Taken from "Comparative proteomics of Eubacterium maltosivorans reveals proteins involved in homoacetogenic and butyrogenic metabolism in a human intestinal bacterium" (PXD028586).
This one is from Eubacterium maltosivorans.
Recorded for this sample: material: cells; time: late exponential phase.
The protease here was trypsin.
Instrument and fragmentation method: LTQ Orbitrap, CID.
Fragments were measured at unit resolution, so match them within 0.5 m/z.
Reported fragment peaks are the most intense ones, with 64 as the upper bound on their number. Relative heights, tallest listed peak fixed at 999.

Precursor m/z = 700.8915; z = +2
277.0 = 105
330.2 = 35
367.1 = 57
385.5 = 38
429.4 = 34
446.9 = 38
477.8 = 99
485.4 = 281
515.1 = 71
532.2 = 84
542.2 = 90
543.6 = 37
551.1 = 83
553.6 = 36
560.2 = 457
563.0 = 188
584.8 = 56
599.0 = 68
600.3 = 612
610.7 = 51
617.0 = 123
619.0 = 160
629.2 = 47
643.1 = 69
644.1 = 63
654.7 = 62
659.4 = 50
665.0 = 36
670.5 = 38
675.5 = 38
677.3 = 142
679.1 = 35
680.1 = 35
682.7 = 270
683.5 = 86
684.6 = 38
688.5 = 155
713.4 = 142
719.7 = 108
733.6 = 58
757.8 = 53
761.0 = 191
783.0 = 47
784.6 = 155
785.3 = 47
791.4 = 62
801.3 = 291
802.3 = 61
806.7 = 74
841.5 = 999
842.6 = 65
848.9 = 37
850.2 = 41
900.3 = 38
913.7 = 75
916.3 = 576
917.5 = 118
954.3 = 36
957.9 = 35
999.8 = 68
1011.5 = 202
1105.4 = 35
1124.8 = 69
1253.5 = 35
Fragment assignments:
ion	m/z
y4	485.4
y5 +D	600.3
y6 +L	713.4
y7 +A	784.6
y8 +G	841.5
y9²⁺ +I	477.8
y10 +G	1011.5
y11²⁺ +L	563.0
b2 +FE	277.0
b5 +LGI	560.2
b7 +GA	688.5
b8 +L	801.3
b9 +D	916.3
b5-H2O	542.2
a5	532.2
b8 iso1	802.3
y8 iso1	842.6
Proposed sequence: FELGIGALDPQLK
How sure: 0.99
Chemical formula: C65H105N15O19
Precursor mass error: -1.9 ppm
Matched intensity: 59%
Bonds covered: 8 of 12
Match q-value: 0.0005
Organism: Eubacterium maltosivorans
Order not shown by the fragments: F1-E2, P10-K13